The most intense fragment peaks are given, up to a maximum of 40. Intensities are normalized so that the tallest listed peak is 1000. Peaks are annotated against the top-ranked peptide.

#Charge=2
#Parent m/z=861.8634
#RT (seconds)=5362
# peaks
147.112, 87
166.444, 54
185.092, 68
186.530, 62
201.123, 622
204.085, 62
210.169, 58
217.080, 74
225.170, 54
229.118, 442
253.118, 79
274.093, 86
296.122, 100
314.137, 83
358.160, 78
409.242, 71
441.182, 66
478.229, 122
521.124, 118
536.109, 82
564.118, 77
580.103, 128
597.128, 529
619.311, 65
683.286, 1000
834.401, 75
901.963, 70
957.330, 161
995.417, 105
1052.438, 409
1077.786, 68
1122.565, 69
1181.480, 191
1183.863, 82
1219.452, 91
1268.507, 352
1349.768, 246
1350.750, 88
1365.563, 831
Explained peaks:
* 147.11 = y1
* 185.09 = PS internal
* 201.12 = a2
* 217.08 = SE internal
* 229.12 = b2
* 296.12 = EPS-H2O internal
* 314.14 = EPS internal
* 358.16 = b3
* 409.24 = y3
* 683.29 = y11^2
* 834.40 = y6
* 995.42 = y7
* 1052.44 = y8
* 1181.48 = y9
* 1268.51 = y10
* 1365.56 = y11
Candidate sequences:
1. DLEPSEGC[+58.0055]FYDYVK, probability 99%
Mods: carboxymethylation on C8
Theoretical neutral mass: 1721.7131 Da
Precursor error: -0.5 ppm
Share of listed intensity explained: 65%
Bond coverage: 9 of 13
From protein: Complement C1r subcomponent (C1R, P00736)
Position in protein: 64-77
Protein's organism: Homo sapiens
Observed mass: 1721.712 Da
Order taken from the database: D1-L2, F9-D11, Y12-V13

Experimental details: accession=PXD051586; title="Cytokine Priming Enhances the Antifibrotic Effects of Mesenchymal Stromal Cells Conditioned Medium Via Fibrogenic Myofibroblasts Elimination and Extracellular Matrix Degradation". Source organism: Homo sapiens. Conditions of this sample: strain: adipose-derived mesenchymal stromal cells; material: conditioned medium; treatment: none (resting); extract: proteins retained on 3 kDa filter. enzyme=trypsin. Instrument: Orbitrap Fusion.